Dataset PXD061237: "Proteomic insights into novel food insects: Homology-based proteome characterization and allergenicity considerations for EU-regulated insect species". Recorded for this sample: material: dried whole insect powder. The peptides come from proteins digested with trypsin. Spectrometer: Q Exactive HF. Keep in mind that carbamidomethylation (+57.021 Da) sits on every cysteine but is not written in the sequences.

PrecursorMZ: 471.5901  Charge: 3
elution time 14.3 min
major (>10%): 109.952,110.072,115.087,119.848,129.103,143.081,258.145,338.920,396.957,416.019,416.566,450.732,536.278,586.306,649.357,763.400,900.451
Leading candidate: AAVGTLHNLSHHR (confident, 99%)
Chemical formula: C60H97N23O17
Bonds covered: 6 of 12
From protein: Armadillo segment polarity protein (beta-Cat, A0A7S9C2K5)
Protein positions: 221-233
Stretches of unproven order: G4-L6, S10-R13
Ion assignments: immonium H at 110.072; a(2) at 115.087; b(2) at 143.081; internal VGT at 258.145; y(7)^2 at 450.732; y(4) at 536.278; y(10)^2 at 586.306; y(5) at 649.357; y(6) at 763.400; y(7) at 900.451